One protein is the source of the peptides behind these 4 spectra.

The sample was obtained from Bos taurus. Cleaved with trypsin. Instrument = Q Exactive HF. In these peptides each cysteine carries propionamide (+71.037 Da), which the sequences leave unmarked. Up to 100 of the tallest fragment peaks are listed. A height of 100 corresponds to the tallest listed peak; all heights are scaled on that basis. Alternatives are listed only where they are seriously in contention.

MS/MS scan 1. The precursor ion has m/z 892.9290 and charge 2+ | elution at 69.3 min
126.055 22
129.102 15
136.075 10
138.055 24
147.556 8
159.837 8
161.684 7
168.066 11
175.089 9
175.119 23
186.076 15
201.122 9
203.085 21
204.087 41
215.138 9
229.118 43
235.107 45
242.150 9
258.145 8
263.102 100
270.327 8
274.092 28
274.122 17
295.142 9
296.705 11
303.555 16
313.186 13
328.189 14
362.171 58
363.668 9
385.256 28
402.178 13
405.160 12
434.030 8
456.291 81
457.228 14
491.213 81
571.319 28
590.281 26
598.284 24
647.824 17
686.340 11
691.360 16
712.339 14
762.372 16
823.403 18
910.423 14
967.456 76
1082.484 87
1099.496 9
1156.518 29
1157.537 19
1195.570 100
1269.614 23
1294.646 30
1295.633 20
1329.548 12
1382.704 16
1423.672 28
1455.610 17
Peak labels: 175.12 y1+; 385.26 y3+; 456.29 y4+; 571.32 y5+; 686.34 y6+; 823.40 y7+; 910.42 y8+; 967.46 y9+; 1082.48 y10+; 1195.57 y11+; 598.28 y11++; 1294.65 y12+; 647.82 y12++; 1423.67 y13+; 712.34 y13++; 263.10 b2+; 362.17 b3+; 491.21 b4+; 590.28 b5+; 1099.50 b10+; 1329.55 b12+; 235.11 a2+; 201.12 int(VE-CO); 229.12 int(VE); 457.23 int(EVLD)
Proposed peptide: DFVEVLDGSHDDAPLR
Confidence: 99%

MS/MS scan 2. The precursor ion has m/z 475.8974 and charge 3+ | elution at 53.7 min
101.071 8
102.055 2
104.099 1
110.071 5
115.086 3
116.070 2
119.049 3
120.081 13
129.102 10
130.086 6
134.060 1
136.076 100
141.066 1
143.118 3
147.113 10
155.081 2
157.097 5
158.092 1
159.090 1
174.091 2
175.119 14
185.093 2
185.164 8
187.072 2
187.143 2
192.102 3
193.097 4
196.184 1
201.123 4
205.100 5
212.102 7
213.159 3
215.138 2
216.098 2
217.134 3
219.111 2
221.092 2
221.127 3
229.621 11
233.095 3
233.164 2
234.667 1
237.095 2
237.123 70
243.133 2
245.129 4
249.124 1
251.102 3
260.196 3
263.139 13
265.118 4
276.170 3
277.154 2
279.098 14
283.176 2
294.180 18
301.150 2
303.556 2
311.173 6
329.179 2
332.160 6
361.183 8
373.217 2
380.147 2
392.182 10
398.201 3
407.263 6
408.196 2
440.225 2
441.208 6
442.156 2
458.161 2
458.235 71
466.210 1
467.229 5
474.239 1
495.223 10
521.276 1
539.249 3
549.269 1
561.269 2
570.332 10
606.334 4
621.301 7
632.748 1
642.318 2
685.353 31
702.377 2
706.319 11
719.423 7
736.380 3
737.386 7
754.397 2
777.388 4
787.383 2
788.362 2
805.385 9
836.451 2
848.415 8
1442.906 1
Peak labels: 175.12 y1+; 361.18 y3+; 458.24 y4+; 229.62 y4++; 621.30 y5+; 185.09 b2+; 332.16 b3+; 495.22 b4+; 706.32 b6+; 805.39 b7+; 158.09 y1-NH3+; 440.23 y4-H2O+; 441.21 y4-NH3+; 539.25 y9-NH3++; 787.38 b7-H2O+; 788.36 b7-NH3+; 157.10 a2+; 467.23 a4+; 777.39 a7+; 155.08 int(PG); 187.07 int(GE); 212.10 int(PN); 217.13 int(PF-CO); 245.13 int(PF); 263.14 int(VY); 311.17 int(PNV); 102.06 immonium E; 120.08 immonium F; 136.08 immonium Y
Proposed peptide: SPFYPNVYPGER
Confidence: 99%
Looks chimeric with: TYDYLFK, charge 2, m/z 475.24; its peaks: 147.11 y1+; 265.12 b2+; 294.18 y2+; 380.15 b3+; 407.26 y3+; 570.33 y4+; 685.35 y5+; 848.42 y6+

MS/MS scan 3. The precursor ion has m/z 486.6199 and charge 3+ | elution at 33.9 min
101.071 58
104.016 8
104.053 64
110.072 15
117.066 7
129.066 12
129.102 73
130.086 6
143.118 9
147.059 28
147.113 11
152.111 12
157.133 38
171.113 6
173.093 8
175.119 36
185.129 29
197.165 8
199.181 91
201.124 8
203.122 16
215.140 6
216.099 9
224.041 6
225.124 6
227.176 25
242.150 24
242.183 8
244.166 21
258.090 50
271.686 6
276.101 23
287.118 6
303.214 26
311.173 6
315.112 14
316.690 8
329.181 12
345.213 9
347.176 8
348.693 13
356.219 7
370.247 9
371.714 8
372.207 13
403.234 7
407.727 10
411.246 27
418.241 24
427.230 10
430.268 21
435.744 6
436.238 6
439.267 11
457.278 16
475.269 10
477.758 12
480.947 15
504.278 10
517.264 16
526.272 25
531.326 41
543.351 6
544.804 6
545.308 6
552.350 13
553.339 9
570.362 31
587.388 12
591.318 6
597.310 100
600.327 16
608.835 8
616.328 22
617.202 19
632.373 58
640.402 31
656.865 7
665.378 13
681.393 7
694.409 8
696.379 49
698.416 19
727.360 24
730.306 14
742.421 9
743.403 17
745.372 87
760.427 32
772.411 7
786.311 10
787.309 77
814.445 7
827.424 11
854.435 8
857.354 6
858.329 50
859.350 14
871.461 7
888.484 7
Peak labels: 147.11 y1+; 303.21 y2+; 152.11 y2++; 418.24 y3+; 531.33 y4+; 632.37 y5+; 316.69 y5++; 760.43 y6+; 888.48 y7+; 544.80 y9++; 608.84 y10++; 665.38 y11++; 242.18 b2+; 370.25 b3+; 457.28 b4+; 570.36 b5+; 698.42 b6+; 129.10 y1-H2O+; 130.09 y1-NH3+; 742.42 y6-H2O+; 743.40 y6-NH3+; 371.71 y6-H2O++; 372.21 y6-NH3++; 871.46 y7-NH3+; 435.74 y7-H2O++; 436.24 y7-NH3++; 600.33 y10-NH3++; 656.87 y11-NH3++; 439.27 b4-H2O+; 552.35 b5-H2O+; 553.34 b5-NH3+; 681.39 b6-NH3+; 480.95 p-NH3+++; 311.17 int(LQS-H2O); 329.18 int(LQS); 101.07 immonium Q; 545.31 y9++ 13C
Proposed peptide: KLQSLQQTLDRK
Confidence: 99%
Looks chimeric with: IIEVGDTPK, charge 2, m/z 486.27; its peaks: 227.18 b2+; 244.17 y2+; 345.21 y3+; 356.22 b3+; 517.26 y5+; 616.33 y6+; 745.37 y7+

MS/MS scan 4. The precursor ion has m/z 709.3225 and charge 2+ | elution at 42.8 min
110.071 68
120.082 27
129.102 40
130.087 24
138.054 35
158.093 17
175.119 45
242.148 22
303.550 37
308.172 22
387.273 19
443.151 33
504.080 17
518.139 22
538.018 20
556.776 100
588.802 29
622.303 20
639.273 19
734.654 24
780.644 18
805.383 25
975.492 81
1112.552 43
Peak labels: 175.12 y1+; 387.27 y3+; 805.38 y6+; 975.49 y8+; 1112.55 y9+; 556.78 y9++; 622.30 y10++; 443.15 b3+; 158.09 y1-NH3+; 308.17 int(HGI); 110.07 immonium H
Proposed peptide: CMHGICEDLVR
Confidence: 99%

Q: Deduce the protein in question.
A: Cubilin (CUBN, F1MKV7).